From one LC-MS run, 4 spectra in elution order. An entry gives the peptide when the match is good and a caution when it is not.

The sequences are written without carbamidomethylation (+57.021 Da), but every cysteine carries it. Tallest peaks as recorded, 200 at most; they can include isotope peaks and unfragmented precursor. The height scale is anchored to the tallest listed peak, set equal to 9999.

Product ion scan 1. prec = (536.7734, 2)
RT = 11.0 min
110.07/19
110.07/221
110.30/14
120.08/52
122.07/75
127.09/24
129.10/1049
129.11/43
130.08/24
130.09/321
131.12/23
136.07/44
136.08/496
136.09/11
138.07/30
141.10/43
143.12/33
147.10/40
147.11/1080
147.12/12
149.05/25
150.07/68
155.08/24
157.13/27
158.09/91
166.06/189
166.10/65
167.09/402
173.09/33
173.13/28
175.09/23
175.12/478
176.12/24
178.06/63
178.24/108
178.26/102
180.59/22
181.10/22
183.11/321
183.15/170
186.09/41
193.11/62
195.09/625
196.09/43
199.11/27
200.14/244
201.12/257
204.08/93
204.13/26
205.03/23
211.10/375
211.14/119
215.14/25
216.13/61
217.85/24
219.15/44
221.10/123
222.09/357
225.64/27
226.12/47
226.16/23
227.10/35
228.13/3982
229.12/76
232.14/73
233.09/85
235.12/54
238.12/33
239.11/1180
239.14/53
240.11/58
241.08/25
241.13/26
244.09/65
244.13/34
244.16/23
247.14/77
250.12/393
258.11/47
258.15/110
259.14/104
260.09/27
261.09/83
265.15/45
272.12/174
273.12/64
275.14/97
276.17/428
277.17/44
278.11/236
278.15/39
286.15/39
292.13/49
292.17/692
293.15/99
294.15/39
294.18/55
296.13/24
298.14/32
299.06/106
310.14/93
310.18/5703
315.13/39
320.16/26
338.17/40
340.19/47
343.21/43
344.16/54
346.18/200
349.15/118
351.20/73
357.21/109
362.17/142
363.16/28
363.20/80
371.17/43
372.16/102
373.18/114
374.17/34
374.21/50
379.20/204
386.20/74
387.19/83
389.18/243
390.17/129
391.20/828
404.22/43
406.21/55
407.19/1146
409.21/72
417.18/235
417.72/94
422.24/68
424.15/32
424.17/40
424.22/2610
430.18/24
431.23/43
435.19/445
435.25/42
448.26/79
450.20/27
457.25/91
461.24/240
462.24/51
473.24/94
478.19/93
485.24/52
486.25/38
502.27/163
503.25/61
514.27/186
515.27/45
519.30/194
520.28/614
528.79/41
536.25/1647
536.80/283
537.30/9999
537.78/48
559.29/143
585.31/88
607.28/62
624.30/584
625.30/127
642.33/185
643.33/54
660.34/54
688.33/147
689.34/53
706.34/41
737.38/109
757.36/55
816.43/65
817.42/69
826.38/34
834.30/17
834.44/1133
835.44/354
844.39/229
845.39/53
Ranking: {"THPIYGQEK": "90%"}
Ions assigned: b2 = 239.11, y7 = 834.44, y1 = 147.11, y1-H2O = 129.10, y5 = 624.30, imm. Y = 136.08, y7 13C = 835.44, y1-NH3 = 130.09, y4 = 461.24, imm. H = 110.07, y5 13C = 625.30, b2-H2O = 221.10, y2-H2O = 258.15, y6 = 737.38, y7 2+ = 417.72, y3-NH3 = 387.19, y3-H2O = 386.20, y7-NH3 2+ = 409.21, y7-NH3 = 817.42, y7-H2O = 816.43, y5-NH3 = 607.28, b2 13C = 240.11, y4 13C = 462.24, y3 = 404.22
Looks chimeric with: EVSDGAGPQGR (2+), giving y1 = 175.12, b2 = 229.12, y2 = 232.14, y4 = 457.25, y5 = 514.27, y6 = 585.31, y7 = 642.33, y8 = 757.36, y9 = 844.39

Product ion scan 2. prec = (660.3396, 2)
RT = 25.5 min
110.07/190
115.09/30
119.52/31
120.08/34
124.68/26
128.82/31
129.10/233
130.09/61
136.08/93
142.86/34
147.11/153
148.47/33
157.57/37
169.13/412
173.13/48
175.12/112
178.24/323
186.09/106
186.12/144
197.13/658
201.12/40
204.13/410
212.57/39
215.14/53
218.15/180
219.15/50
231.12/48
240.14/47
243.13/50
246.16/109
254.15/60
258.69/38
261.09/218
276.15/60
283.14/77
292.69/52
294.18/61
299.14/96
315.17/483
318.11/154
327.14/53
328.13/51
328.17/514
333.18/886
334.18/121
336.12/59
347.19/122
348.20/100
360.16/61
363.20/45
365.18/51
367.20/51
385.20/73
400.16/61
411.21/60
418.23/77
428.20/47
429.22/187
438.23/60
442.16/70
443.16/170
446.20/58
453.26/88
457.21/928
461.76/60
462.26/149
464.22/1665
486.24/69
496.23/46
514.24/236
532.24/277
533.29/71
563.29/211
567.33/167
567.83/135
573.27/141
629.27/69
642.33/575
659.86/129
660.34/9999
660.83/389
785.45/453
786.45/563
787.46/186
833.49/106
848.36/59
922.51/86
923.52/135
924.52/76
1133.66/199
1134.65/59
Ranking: unknown

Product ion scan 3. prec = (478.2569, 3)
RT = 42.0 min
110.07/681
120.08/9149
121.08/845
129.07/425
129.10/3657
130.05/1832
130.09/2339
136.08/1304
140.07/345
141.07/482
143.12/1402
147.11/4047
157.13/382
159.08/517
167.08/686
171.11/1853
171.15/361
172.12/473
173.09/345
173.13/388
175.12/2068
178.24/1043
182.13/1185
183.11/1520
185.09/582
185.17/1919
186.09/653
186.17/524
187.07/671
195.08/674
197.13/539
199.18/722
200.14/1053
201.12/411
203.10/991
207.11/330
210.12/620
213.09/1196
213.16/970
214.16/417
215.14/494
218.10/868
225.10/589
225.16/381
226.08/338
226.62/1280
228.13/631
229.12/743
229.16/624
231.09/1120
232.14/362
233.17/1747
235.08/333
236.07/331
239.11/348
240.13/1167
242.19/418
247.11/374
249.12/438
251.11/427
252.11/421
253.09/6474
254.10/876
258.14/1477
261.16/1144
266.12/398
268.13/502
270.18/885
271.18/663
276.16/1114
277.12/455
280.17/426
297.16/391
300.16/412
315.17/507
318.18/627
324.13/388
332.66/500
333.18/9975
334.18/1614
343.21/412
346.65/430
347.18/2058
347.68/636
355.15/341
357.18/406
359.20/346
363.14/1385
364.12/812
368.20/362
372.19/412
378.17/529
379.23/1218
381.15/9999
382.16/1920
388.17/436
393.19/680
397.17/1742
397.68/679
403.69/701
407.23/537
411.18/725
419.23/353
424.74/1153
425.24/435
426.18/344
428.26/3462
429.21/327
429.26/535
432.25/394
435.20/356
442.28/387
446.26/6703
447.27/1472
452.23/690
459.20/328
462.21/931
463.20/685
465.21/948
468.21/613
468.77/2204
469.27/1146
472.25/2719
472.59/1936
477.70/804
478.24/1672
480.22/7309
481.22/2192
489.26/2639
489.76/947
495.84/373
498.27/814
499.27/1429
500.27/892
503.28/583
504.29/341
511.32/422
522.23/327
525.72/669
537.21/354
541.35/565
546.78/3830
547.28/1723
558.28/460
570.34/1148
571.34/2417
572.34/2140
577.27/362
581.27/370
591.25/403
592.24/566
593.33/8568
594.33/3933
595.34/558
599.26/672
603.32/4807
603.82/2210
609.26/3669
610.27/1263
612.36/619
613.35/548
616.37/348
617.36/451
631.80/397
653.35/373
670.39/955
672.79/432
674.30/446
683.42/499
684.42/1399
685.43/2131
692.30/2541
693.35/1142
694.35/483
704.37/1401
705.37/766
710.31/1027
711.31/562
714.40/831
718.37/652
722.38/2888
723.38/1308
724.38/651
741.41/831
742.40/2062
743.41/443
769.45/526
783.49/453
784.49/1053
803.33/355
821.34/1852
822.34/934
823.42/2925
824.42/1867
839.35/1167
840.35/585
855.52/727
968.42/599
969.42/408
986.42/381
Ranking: {"QVIDELGYRPSR": "80%"}
Ions assigned: y10 2+ = 603.32, y9 2+ = 546.78, p-H2O 3+ = 472.25, y8 2+ = 489.26, y10 2+ 13C = 603.82, y1 = 175.12, p-H2O 3+ 13C = 472.59, y9 2+ 13C = 547.28, imm. Y = 136.08, y7 2+ = 424.74, a2 = 200.14, y8 2+ 13C = 489.76, y6-NH3 = 718.37, b2 = 228.13, b2-H2O = 210.12, y7 2+ 13C = 425.24, y6 2+ = 368.20, y3 = 359.20
Looks chimeric with: VAVLGAGPIR (2+), giving b2 = 171.11, b3 = 270.18, y4 = 442.28, b6 = 511.32, y6 = 570.34

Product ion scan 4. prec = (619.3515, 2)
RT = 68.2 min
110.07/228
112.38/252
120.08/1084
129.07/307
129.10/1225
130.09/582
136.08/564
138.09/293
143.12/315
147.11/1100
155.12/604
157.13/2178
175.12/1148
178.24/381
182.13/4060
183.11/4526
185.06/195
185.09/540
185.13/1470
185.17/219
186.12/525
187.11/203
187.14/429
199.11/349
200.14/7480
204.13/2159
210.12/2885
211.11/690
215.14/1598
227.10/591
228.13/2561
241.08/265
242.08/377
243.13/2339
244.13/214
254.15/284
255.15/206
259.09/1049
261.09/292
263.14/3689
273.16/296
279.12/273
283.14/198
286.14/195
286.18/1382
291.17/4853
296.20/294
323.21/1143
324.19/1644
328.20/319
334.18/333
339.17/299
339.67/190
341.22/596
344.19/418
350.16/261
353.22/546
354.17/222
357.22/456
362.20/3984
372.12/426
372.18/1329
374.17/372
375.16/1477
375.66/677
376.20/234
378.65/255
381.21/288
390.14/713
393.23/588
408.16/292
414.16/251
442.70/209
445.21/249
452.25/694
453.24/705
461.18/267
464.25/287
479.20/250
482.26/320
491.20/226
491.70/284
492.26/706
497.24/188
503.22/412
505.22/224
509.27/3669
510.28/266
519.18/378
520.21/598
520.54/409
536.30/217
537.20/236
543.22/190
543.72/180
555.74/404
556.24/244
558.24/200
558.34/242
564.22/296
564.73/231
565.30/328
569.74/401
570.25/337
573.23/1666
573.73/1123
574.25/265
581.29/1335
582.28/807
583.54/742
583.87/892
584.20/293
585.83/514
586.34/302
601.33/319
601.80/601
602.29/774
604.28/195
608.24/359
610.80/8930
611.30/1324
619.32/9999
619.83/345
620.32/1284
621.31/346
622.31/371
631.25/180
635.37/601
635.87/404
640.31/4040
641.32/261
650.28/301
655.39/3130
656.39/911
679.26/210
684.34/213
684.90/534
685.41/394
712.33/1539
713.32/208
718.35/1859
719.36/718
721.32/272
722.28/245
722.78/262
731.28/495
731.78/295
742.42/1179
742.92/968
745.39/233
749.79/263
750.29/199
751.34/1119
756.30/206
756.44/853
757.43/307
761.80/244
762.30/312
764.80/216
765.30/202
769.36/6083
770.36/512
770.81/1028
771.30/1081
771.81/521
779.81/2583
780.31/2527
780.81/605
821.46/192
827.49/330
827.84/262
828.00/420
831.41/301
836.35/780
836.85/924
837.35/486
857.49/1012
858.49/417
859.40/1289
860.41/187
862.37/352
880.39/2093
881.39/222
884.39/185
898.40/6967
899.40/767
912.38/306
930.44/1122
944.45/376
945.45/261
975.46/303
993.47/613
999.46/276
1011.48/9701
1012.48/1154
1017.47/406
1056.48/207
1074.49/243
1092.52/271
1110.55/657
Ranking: no confident match
Part of the spectrum fits: QVLEEMFASGK (2+), giving y1 = 147.11, y2 = 204.13, b2 = 228.13, y3 = 291.17, b3 = 341.22, y4 = 362.20, y5 = 509.27, y6 = 640.31, y7 = 769.36, y8 = 898.40, y9 = 1011.48, y10 = 1110.55

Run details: Biological source: Moorella thermoacetica ATCC 39073. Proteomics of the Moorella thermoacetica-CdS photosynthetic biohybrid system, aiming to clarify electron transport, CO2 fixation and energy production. Sample conditions: strain: ATCC 39073. Cleavage enzyme: trypsin. Run on Orbitrap Fusion Lumos, fragmented with HCD.